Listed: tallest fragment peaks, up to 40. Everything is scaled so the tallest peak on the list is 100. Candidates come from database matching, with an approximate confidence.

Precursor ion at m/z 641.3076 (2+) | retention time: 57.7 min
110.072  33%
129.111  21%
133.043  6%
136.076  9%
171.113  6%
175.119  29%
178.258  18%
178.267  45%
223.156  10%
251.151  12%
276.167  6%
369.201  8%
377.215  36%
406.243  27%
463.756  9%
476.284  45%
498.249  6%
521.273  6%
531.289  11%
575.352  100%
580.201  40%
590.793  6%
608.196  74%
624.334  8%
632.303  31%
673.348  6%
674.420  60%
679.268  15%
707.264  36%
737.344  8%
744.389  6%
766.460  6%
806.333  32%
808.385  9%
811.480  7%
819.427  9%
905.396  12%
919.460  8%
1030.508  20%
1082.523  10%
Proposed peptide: [Gln->pyro-Glu]-QEDDHVVVTTR
Match confidence: 99%
Competing matches: n/a
Modifications: cyclisation to pyroglutamate on the N-terminus; Precursor mass error: +0.7 ppm; Cleavages seen: 9 of 10; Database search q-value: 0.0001; Measured neutral mass: 1280.601 Da; Residues the ladder does not order: Q1-E2
Matched peaks:
110.072  33% <immonium H>
129.111  21% <?>
133.043  6% <?>
136.076  9% <?>
171.113  6% <?>
175.119  29% <y(1)+>
178.258  18% <?>
178.267  45% <?>
223.156  10% <?>
251.151  12% <?>
276.167  6% <y(2)+>
369.201  8% <?>
377.215  36% <y(3)+>
406.243  27% <y(7)++>
463.756  9% <y(8)++>
476.284  45% <y(4)+>
498.249  6% <?>
521.273  6% <y(9)++>
531.289  11% <?>
575.352  100% <y(5)+>
580.201  40% <a(5)+>
590.793  6% <?>
608.196  74% <b(5)+>
624.334  8% <?>
632.303  31% <parent-H2O++>
673.348  6% <?>
674.420  60% <y(6)+>
679.268  15% <a(6)+>
707.264  36% <b(6)+>
737.344  8% <?>
744.389  6% <?>
766.460  6% <?>
806.333  32% <b(7)+>
808.385  9% <?>
811.480  7% <y(7)+>
819.427  9% <?>
905.396  12% <b(8)+>
919.460  8% <?>
1030.508  20% <?>
1082.523  10% <?>

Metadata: Organism of origin: Rhizobium etli CFN 42. Conditions of this sample: strain: CFN42; material: free-living cells; setting: free-living culture; time: 6 h growth; medium: minimal medium with ammonium chloride and succinate. Proteins were cut into peptides with trypsin. Setup: LTQ, HCD.